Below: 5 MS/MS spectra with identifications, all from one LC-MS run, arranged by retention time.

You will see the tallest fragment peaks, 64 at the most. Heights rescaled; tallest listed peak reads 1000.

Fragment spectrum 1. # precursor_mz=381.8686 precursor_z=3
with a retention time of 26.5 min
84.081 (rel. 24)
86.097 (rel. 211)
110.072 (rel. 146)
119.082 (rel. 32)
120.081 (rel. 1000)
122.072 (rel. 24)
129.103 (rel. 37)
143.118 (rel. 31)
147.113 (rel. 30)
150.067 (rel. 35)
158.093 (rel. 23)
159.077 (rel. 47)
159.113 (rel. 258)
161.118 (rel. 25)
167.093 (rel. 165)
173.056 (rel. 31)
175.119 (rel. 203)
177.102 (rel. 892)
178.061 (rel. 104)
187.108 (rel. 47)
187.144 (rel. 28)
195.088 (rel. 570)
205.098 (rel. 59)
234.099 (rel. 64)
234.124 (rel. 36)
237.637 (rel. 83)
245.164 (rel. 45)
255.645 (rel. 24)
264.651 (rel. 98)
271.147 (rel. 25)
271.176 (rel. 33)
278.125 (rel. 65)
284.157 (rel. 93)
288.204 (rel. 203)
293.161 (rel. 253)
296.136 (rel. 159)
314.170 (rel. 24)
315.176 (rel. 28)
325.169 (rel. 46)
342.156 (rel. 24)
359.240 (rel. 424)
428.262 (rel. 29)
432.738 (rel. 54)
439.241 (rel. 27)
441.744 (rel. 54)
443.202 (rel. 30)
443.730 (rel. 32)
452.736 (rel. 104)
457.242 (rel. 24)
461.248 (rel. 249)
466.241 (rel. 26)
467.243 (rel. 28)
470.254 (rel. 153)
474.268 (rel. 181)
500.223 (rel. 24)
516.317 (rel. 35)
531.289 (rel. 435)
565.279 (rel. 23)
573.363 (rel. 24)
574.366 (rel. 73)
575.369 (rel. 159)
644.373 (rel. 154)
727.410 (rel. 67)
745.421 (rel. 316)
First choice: [-17.0265]-QQIM[+15.9949]GLAEVR
Conf.: highly likely
Neutral mass: 1142.584 Da
Assigned peaks:
84.081 (rel. 24) "?"
86.097 (rel. 211) "L/I immonium"
110.072 (rel. 146) "?"
119.082 (rel. 32) "?"
120.081 (rel. 1000) "?"
122.072 (rel. 24) "?"
129.103 (rel. 37) "?"
143.118 (rel. 31) "?"
147.113 (rel. 30) "?"
150.067 (rel. 35) "?"
158.093 (rel. 23) "y1-NH3"
159.077 (rel. 47) "?"
159.113 (rel. 258) "?"
161.118 (rel. 25) "?"
167.093 (rel. 165) "?"
173.056 (rel. 31) "?"
175.119 (rel. 203) "y1"
177.102 (rel. 892) "?"
178.061 (rel. 104) "?"
187.108 (rel. 47) "?"
187.144 (rel. 28) "?"
195.088 (rel. 570) "?"
205.098 (rel. 59) "?"
234.099 (rel. 64) "?"
234.124 (rel. 36) "?"
237.637 (rel. 83) "y4²⁺"
245.164 (rel. 45) "?"
255.645 (rel. 24) "?"
264.651 (rel. 98) "?"
271.147 (rel. 25) "?"
271.176 (rel. 33) "?"
278.125 (rel. 65) "?"
284.157 (rel. 93) "?"
288.204 (rel. 203) "?"
293.161 (rel. 253) "?"
296.136 (rel. 159) "?"
314.170 (rel. 24) "?"
315.176 (rel. 28) "?"
325.169 (rel. 46) "?"
342.156 (rel. 24) "?"
359.240 (rel. 424) "?"
428.262 (rel. 29) "?"
432.738 (rel. 54) "?"
439.241 (rel. 27) "?"
441.744 (rel. 54) "?"
443.202 (rel. 30) "?"
443.730 (rel. 32) "?"
452.736 (rel. 104) "?"
457.242 (rel. 24) "y4-NH3"
461.248 (rel. 249) "?"
466.241 (rel. 26) "?"
467.243 (rel. 28) "?"
470.254 (rel. 153) "?"
474.268 (rel. 181) "y4"
500.223 (rel. 24) "b4"
516.317 (rel. 35) "?"
531.289 (rel. 435) "?"
565.279 (rel. 23) "?"
573.363 (rel. 24) "?"
574.366 (rel. 73) "?"
575.369 (rel. 159) "?"
644.373 (rel. 154) "y6"
727.410 (rel. 67) "y7-CH4SO"
745.421 (rel. 316) "?"

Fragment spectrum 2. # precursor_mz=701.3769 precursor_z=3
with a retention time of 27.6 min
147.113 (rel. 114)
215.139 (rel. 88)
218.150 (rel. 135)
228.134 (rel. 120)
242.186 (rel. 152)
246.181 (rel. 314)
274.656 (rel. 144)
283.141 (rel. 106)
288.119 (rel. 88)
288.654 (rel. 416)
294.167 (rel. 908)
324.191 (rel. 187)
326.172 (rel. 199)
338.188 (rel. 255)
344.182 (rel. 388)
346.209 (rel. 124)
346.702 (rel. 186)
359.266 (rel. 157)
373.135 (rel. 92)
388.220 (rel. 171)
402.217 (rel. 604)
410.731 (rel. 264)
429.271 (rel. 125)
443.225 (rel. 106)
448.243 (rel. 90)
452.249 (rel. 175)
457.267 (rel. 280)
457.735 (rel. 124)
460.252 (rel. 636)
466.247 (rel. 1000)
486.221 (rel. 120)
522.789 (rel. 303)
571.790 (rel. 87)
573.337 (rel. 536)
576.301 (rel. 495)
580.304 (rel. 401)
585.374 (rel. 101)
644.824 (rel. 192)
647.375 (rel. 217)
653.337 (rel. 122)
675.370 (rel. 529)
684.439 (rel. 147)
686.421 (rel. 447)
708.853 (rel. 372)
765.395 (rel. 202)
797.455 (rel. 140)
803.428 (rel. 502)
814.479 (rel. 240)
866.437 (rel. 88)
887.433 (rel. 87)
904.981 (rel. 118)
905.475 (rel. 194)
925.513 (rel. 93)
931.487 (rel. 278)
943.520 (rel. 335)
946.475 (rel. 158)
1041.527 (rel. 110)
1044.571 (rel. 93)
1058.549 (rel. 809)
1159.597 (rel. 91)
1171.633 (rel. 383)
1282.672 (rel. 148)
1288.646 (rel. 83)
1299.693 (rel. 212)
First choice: RHPGQVQQLDEQLINQAK
Conf.: almost certain
Neutral mass: 2101.109 Da
Assigned peaks:
147.113 (rel. 114) "y1"
215.139 (rel. 88) "?"
218.150 (rel. 135) "y2"
228.134 (rel. 120) "internal QV"
242.186 (rel. 152) "?"
246.181 (rel. 314) "?"
274.656 (rel. 144) "?"
283.141 (rel. 106) "internal PGQ"
288.119 (rel. 88) "?"
288.654 (rel. 416) "b5²⁺"
294.167 (rel. 908) "b2"
324.191 (rel. 187) "?"
326.172 (rel. 199) "?"
338.188 (rel. 255) "b6²⁺"
344.182 (rel. 388) "?"
346.209 (rel. 124) "y3"
346.702 (rel. 186) "?"
359.266 (rel. 157) "?"
373.135 (rel. 92) "internal DEQ"
388.220 (rel. 171) "?"
402.217 (rel. 604) "b7²⁺"
410.731 (rel. 264) "?"
429.271 (rel. 125) "?"
443.225 (rel. 106) "y4-NH3"
448.243 (rel. 90) "b4"
452.249 (rel. 175) "?"
457.267 (rel. 280) "?"
457.735 (rel. 124) "b8-NH3²⁺"
460.252 (rel. 636) "y4"
466.247 (rel. 1000) "b8²⁺"
486.221 (rel. 120) "internal QLDE"
522.789 (rel. 303) "b9²⁺"
571.790 (rel. 87) "b10-NH3²⁺"
573.337 (rel. 536) "y5"
576.301 (rel. 495) "b5"
580.304 (rel. 401) "b10²⁺"
585.374 (rel. 101) "?"
644.824 (rel. 192) "b11²⁺"
647.375 (rel. 217) "a6"
653.337 (rel. 122) "?"
675.370 (rel. 529) "b6"
684.439 (rel. 147) "?"
686.421 (rel. 447) "y6"
708.853 (rel. 372) "b12²⁺"
765.395 (rel. 202) "b13²⁺"
797.455 (rel. 140) "y7-NH3"
803.428 (rel. 502) "b7"
814.479 (rel. 240) "y7"
866.437 (rel. 88) "?"
887.433 (rel. 87) "?"
904.981 (rel. 118) "y16²⁺"
905.475 (rel. 194) "y16²⁺ iso1"
925.513 (rel. 93) "y8-H2O"
931.487 (rel. 278) "b8"
943.520 (rel. 335) "y8"
946.475 (rel. 158) "?"
1041.527 (rel. 110) "y9-NH3"
1044.571 (rel. 93) "b9"
1058.549 (rel. 809) "y9"
1159.597 (rel. 91) "b10"
1171.633 (rel. 383) "y10"
1282.672 (rel. 148) "y11-NH3"
1288.646 (rel. 83) "b11"
1299.693 (rel. 212) "y11"

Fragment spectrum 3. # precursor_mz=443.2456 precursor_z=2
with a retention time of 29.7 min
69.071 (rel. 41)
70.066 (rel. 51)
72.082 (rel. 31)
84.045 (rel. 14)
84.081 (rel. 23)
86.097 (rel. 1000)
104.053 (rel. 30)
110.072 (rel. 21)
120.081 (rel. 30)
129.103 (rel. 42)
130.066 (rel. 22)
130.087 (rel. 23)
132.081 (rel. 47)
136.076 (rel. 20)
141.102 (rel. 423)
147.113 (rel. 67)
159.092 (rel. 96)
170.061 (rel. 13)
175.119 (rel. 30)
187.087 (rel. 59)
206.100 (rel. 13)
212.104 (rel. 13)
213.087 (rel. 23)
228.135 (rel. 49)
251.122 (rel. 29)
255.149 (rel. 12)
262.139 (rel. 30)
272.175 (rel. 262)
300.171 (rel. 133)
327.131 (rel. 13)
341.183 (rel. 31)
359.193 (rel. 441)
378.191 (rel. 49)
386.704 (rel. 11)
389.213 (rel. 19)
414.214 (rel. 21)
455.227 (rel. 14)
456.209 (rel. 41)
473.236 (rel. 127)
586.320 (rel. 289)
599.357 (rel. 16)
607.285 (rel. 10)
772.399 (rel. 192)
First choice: IWLNPDK
Conf.: almost certain
Neutral mass: 884.477 Da
Assigned peaks:
69.071 (rel. 41) "?"
70.066 (rel. 51) "P immonium"
72.082 (rel. 31) "?"
84.045 (rel. 14) "?"
84.081 (rel. 23) "K-NH3 immonium"
86.097 (rel. 1000) "L/I immonium"
104.053 (rel. 30) "?"
110.072 (rel. 21) "?"
120.081 (rel. 30) "?"
129.103 (rel. 42) "y1-H2O"
130.066 (rel. 22) "?"
130.087 (rel. 23) "y1-NH3"
132.081 (rel. 47) "?"
136.076 (rel. 20) "?"
141.102 (rel. 423) "?"
147.113 (rel. 67) "y1"
159.092 (rel. 96) "W immonium"
170.061 (rel. 13) "?"
175.119 (rel. 30) "?"
187.087 (rel. 59) "?"
206.100 (rel. 13) "?"
212.104 (rel. 13) "internal NP"
213.087 (rel. 23) "internal PD"
228.135 (rel. 49) "internal LN"
251.122 (rel. 29) "?"
255.149 (rel. 12) "?"
262.139 (rel. 30) "y2"
272.175 (rel. 262) "a2"
300.171 (rel. 133) "b2"
327.131 (rel. 13) "internal NPD"
341.183 (rel. 31) "y3-H2O"
359.193 (rel. 441) "y3"
378.191 (rel. 49) "y6-NH3²⁺"
386.704 (rel. 11) "y6²⁺"
389.213 (rel. 19) "?"
414.214 (rel. 21) "internal WLN"
455.227 (rel. 14) "y4-H2O"
456.209 (rel. 41) "y4-NH3"
473.236 (rel. 127) "y4"
586.320 (rel. 289) "y5"
599.357 (rel. 16) "?"
607.285 (rel. 10) "?"
772.399 (rel. 192) "y6"

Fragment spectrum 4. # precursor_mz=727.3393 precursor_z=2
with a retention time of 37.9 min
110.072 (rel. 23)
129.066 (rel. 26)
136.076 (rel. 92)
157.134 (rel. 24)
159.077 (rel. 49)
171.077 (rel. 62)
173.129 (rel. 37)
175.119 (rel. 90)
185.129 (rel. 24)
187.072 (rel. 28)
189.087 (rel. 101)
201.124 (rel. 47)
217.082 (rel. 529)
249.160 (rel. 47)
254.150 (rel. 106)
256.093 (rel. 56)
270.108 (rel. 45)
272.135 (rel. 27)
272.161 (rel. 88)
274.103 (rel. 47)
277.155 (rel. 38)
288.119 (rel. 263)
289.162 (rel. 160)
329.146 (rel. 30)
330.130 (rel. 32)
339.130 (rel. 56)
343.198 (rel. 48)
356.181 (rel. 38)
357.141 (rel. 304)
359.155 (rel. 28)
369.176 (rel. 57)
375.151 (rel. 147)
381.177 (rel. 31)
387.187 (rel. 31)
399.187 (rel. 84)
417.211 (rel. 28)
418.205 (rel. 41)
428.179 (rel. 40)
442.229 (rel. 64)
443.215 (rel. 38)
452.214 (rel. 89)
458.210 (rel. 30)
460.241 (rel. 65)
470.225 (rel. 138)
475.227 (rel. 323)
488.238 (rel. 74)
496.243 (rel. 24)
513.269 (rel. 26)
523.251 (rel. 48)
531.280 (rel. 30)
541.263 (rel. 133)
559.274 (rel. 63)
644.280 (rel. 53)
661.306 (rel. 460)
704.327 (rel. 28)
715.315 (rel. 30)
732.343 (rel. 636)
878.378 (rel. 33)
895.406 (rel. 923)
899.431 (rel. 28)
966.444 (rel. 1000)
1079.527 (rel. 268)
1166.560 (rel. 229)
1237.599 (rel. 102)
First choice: TDASLAYAWGENR
Conf.: almost certain
Neutral mass: 1452.664 Da
Assigned peaks:
110.072 (rel. 23) "?"
129.066 (rel. 26) "?"
136.076 (rel. 92) "Y immonium"
157.134 (rel. 24) "internal LA-CO"
159.077 (rel. 49) "internal AS"
171.077 (rel. 62) "?"
173.129 (rel. 37) "internal SL-CO"
175.119 (rel. 90) "y1"
185.129 (rel. 24) "internal LA"
187.072 (rel. 28) "internal DA"
189.087 (rel. 101) "a2"
201.124 (rel. 47) "internal SL"
217.082 (rel. 529) "b2"
249.160 (rel. 47) "?"
254.150 (rel. 106) "internal ASL-H2O"
256.093 (rel. 56) "internal DAS-H2O"
270.108 (rel. 45) "b3-H2O"
272.135 (rel. 27) "y2-NH3"
272.161 (rel. 88) "internal ASL"
274.103 (rel. 47) "internal DAS"
277.155 (rel. 38) "?"
288.119 (rel. 263) "b3"
289.162 (rel. 160) "y2"
329.146 (rel. 30) "?"
330.130 (rel. 32) "?"
339.130 (rel. 56) "?"
343.198 (rel. 48) "internal ASLA"
356.181 (rel. 38) "?"
357.141 (rel. 304) "b4-H2O"
359.155 (rel. 28) "?"
369.176 (rel. 57) "?"
375.151 (rel. 147) "b4"
381.177 (rel. 31) "?"
387.187 (rel. 31) "internal DASL"
399.187 (rel. 84) "?"
417.211 (rel. 28) "?"
418.205 (rel. 41) "y3"
428.179 (rel. 40) "?"
442.229 (rel. 64) "?"
443.215 (rel. 38) "?"
452.214 (rel. 89) "?"
458.210 (rel. 30) "?"
460.241 (rel. 65) "a5"
470.225 (rel. 138) "b5-H2O"
475.227 (rel. 323) "y4"
488.238 (rel. 74) "b5"
496.243 (rel. 24) "?"
513.269 (rel. 26) "?"
523.251 (rel. 48) "?"
531.280 (rel. 30) "a6"
541.263 (rel. 133) "b6-H2O"
559.274 (rel. 63) "b6"
644.280 (rel. 53) "y5-NH3"
661.306 (rel. 460) "y5"
704.327 (rel. 28) "b7-H2O"
715.315 (rel. 30) "y6-NH3"
732.343 (rel. 636) "y6"
878.378 (rel. 33) "y7-NH3"
895.406 (rel. 923) "y7"
899.431 (rel. 28) "?"
966.444 (rel. 1000) "y8"
1079.527 (rel. 268) "y9"
1166.560 (rel. 229) "y10"
1237.599 (rel. 102) "y11"

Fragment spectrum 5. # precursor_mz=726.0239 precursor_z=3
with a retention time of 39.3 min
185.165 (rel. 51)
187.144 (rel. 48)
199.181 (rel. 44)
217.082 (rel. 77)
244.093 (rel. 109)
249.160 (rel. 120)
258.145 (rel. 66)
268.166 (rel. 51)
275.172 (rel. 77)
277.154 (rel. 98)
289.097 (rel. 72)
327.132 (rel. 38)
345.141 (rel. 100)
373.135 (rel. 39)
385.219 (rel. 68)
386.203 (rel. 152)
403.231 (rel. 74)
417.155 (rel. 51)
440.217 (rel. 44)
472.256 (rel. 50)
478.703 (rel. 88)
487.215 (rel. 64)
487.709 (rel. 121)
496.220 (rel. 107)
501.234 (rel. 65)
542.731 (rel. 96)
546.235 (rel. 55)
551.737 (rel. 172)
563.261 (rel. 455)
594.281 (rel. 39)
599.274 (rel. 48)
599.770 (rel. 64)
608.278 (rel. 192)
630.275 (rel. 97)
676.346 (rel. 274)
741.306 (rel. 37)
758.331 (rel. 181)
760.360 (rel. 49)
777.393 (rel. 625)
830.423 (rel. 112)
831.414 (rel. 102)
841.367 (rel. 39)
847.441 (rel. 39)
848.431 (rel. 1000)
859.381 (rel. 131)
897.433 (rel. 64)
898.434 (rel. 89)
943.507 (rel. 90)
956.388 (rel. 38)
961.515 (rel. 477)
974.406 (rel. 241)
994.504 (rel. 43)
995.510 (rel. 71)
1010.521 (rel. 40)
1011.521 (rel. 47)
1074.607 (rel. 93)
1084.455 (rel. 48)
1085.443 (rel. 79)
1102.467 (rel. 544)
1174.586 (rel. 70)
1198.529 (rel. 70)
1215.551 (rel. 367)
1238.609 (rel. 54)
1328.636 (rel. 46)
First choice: KEQDEQTDQLLATIC[+57.0215]QQK
Conf.: almost certain
Neutral mass: 2175.050 Da
Assigned peaks:
185.165 (rel. 51) "?"
187.144 (rel. 48) "?"
199.181 (rel. 44) "?"
217.082 (rel. 77) "internal TD"
244.093 (rel. 109) "internal QD"
249.160 (rel. 120) "?"
258.145 (rel. 66) "b2"
268.166 (rel. 51) "?"
275.172 (rel. 77) "y2"
277.154 (rel. 98) "?"
289.097 (rel. 72) "internal C[+57.0215]Q"
327.132 (rel. 38) "internal QTD-H2O"
345.141 (rel. 100) "internal QTD"
373.135 (rel. 39) "internal EQD"
385.219 (rel. 68) "y3-H2O"
386.203 (rel. 152) "b3"
403.231 (rel. 74) "y3"
417.155 (rel. 51) "internal C[+57.0215]QQ"
440.217 (rel. 44) "?"
472.256 (rel. 50) "y8-H2O²⁺"
478.703 (rel. 88) "b8-H2O²⁺"
487.215 (rel. 64) "?"
487.709 (rel. 121) "b8²⁺"
496.220 (rel. 107) "?"
501.234 (rel. 65) "b4"
542.731 (rel. 96) "b9-H2O²⁺"
546.235 (rel. 55) "y4-NH3"
551.737 (rel. 172) "b9²⁺"
563.261 (rel. 455) "y4"
594.281 (rel. 39) "?"
599.274 (rel. 48) "b10-H2O²⁺"
599.770 (rel. 64) "b10-NH3²⁺"
608.278 (rel. 192) "b10²⁺"
630.275 (rel. 97) "b5"
676.346 (rel. 274) "y5"
741.306 (rel. 37) "b6-NH3"
758.331 (rel. 181) "b6"
760.360 (rel. 49) "y6-NH3"
777.393 (rel. 625) "y6"
830.423 (rel. 112) "y7-H2O"
831.414 (rel. 102) "y7-H2O iso1"
841.367 (rel. 39) "b7-H2O"
847.441 (rel. 39) "?"
848.431 (rel. 1000) "y7"
859.381 (rel. 131) "b7"
897.433 (rel. 64) "?"
898.434 (rel. 89) "?"
943.507 (rel. 90) "y8-H2O"
956.388 (rel. 38) "b8-H2O"
961.515 (rel. 477) "y8"
974.406 (rel. 241) "b8"
994.504 (rel. 43) "?"
995.510 (rel. 71) "?"
1010.521 (rel. 40) "?"
1011.521 (rel. 47) "?"
1074.607 (rel. 93) "y9"
1084.455 (rel. 48) "b9-H2O"
1085.443 (rel. 79) "b9-NH3"
1102.467 (rel. 544) "b9"
1174.586 (rel. 70) "?"
1198.529 (rel. 70) "b10-NH3"
1215.551 (rel. 367) "b10"
1238.609 (rel. 54) "?"
1328.636 (rel. 46) "b11"

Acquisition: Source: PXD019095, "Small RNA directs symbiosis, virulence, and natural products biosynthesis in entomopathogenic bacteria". Species sampled: Photorhabdus laumondii. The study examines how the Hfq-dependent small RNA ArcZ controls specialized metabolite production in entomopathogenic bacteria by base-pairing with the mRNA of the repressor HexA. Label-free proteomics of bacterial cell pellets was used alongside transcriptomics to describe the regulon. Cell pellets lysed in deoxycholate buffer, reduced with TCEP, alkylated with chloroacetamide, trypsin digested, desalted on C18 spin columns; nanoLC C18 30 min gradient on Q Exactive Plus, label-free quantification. Proteins were digested with trypsin.